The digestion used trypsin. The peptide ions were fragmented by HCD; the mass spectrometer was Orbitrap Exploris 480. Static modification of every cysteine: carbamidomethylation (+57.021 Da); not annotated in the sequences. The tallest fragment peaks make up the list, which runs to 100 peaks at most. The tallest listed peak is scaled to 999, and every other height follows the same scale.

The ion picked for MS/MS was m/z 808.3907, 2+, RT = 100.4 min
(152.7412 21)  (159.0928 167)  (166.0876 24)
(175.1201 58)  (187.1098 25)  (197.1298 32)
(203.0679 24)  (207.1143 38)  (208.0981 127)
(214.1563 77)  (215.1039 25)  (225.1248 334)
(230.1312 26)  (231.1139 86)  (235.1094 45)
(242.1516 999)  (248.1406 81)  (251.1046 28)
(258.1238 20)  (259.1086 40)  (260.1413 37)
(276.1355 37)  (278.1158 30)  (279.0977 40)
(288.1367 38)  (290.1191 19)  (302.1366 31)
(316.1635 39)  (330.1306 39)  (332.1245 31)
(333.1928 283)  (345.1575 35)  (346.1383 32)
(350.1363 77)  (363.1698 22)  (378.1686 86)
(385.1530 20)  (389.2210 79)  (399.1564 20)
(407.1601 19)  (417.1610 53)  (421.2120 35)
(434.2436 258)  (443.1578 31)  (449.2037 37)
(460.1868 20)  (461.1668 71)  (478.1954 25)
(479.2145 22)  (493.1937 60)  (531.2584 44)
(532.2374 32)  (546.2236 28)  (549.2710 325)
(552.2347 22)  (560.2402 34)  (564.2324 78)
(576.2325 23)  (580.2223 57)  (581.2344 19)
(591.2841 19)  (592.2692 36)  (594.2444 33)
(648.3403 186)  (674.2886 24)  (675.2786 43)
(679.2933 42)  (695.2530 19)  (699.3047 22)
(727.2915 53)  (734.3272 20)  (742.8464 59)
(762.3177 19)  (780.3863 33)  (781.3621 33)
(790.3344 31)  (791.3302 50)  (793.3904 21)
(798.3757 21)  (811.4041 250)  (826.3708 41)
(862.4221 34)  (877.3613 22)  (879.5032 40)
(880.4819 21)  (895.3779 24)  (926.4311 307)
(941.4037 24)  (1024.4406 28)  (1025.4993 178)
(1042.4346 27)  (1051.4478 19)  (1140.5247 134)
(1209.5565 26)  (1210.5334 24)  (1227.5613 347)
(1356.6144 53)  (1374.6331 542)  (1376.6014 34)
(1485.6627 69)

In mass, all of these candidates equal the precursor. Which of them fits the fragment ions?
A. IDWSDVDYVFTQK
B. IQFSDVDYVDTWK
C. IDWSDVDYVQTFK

The peptide is IQFSDVDYVDTWK (B). Matched b and y ions stand at 0 for A, 13 for B and 0 for C.

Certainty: 99%
Marked peaks: {"333.1928": "y2+", "434.2436": "y3+", "549.2710": "y4+", "648.3403": "y5+", "811.4041": "y6+", "926.4311": "y7+", "1025.4993": "y8+", "1140.5247": "y9+", "1227.5613": "y10+", "1374.6331": "y11+", "242.1516": "b2+", "389.2210": "b3+", "591.2841": "b5+", "531.2584": "y4-H2O+", "793.3904": "y6-H2O+", "1209.5565": "y10-H2O+", "1210.5334": "y10-NH3+", "1356.6144": "y11-H2O+", "1485.6627": "y12-NH3+", "742.8464": "y12-H2O++", "225.1248": "b2-NH3+", "214.1563": "a2+", "187.1098": "int DV-CO", "203.0679": "int SD", "207.1143": "int FS-CO", "215.1039": "int DV", "235.1094": "int FS", "248.1406": "int QF-CO", "251.1046": "int DY-CO", "260.1413": "int TW-CO", "276.1355": "int QF", "279.0977": "int DY", "288.1367": "int TW", "302.1366": "int SDV", "330.1306": "int DVD", "332.1245": "int FSD-H2O", "345.1575": "int QFS-H2O", "350.1363": "int FSD", "363.1698": "int QFS", "378.1686": "int VDY", "417.1610": "int SDVD", "449.2037": "int FSDV", "478.1954": "int QFSD", "479.2145": "int YVDT", "493.1937": "int DVDY", "159.0928": "imm. W"}